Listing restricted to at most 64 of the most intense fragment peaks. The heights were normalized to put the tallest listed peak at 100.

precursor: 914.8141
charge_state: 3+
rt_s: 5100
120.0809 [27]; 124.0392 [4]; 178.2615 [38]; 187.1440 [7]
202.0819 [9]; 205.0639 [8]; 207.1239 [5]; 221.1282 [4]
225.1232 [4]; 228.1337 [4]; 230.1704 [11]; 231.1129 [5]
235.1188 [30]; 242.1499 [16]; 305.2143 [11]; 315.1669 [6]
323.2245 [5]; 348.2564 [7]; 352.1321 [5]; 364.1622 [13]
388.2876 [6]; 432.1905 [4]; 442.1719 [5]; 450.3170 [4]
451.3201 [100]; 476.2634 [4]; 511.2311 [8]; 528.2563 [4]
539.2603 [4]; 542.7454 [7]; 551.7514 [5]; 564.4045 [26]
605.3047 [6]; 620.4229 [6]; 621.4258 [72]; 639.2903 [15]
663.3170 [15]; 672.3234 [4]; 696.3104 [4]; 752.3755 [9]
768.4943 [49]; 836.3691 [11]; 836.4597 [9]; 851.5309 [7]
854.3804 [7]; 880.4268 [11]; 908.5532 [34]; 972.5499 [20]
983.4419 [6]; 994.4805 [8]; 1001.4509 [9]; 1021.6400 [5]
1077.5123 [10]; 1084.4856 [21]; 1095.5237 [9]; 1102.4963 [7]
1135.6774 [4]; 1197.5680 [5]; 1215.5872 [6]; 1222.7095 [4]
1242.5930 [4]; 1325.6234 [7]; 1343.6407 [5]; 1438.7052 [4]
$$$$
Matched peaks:
ion	m/z
y1	451.3201
y2	564.4045
y3	621.4258
y4	768.4943
y6	972.5499
b2	242.1499
b4	476.2634
b5	605.3047
b6	752.3755
b7	880.4268
b9	994.4805
b10	1095.5237
b11	1242.5930
b12	1343.6407
b12^2	672.3234
y5-CH4SO	851.5309
y6-CH4SO	908.5532
y7-CH4SO	1021.6400
y8-CH4SO	1135.6774
y9-CH4SO	1222.7095
b2-NH3	225.1232
b10-H2O	1077.5123
b10-H2O^2	539.2603
b12-H2O	1325.6234
b12-H2O^2	663.3170
b13-H2O	1438.7052
internal-SN	202.0819
internal-GM[Oxidation]	205.0639
internal-PH-CO	207.1239
internal-NL	228.1337
internal-PH	235.1188
internal-ISN	315.1669
internal-GM[Oxidation]F	352.1321
internal-PHE	364.1622
internal-NLGM[Oxidation]	432.1905
internal-PHEF	511.2311
internal-PHEFQ	639.2903
internal-PHEFQG	696.3104
imm F	120.0809
cleaved tag	305.2143
Candidates, best first:
1) LQPHEFQGGTFTISNLGM[Oxidation]FGIK[TMTpro]	99%
Formula: C119[13C]7H193N29[15N]2O35S
Theoretical neutral mass: 2741.4172 Da
Matched intensity: 75%
Cleavages seen: 14 of 21
Protein's organism: Mus musculus
Neutral mass: 2741.420 Da

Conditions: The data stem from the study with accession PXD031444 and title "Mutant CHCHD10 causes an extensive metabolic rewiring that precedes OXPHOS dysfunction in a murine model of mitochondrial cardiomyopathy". organism=Mus musculus. The sample: material: heart. The digest was prepared with trypsin. The measurements used Orbitrap Fusion Lumos as the mass spectrometer and HCD for fragmentation.